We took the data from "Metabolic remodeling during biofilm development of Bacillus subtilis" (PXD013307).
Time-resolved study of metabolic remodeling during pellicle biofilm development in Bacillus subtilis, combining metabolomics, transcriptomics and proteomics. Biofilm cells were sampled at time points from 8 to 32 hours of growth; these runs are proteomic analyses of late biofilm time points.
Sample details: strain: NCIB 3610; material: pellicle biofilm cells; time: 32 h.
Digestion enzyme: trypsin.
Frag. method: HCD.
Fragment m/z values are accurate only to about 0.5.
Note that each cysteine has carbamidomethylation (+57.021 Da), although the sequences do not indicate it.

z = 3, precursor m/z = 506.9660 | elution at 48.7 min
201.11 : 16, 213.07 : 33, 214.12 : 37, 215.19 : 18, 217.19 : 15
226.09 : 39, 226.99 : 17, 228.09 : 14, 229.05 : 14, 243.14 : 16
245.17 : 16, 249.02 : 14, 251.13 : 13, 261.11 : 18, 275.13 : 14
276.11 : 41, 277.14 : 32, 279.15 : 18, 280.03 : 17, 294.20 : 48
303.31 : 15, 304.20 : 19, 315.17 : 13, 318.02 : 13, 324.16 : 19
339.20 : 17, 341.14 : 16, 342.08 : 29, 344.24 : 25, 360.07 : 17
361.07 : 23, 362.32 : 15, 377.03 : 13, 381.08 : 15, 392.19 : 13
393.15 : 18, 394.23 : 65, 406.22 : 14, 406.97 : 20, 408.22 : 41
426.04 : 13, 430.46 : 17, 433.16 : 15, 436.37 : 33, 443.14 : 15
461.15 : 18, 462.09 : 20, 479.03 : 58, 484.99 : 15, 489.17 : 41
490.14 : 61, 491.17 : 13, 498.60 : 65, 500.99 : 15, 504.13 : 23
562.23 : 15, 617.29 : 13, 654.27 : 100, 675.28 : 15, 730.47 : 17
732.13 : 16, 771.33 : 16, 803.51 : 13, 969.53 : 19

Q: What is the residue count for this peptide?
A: Number of residues: 13.

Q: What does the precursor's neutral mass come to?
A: The neutral mass is 1517.876 Da, from (m/z − 1.00728) × 3.

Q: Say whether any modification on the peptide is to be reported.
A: No modification to report.

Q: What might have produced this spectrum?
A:
#1 VLPQLHTLLWGNK (99%)

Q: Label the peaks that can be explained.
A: 213.07 b2; 261.11 y2; 318.02 y3; 436.37 y11+++; 484.99 y8++; 500.99 precursor-H2O+++; 504.13 y4; 617.29 y5; 654.27 y11++; 730.47 y6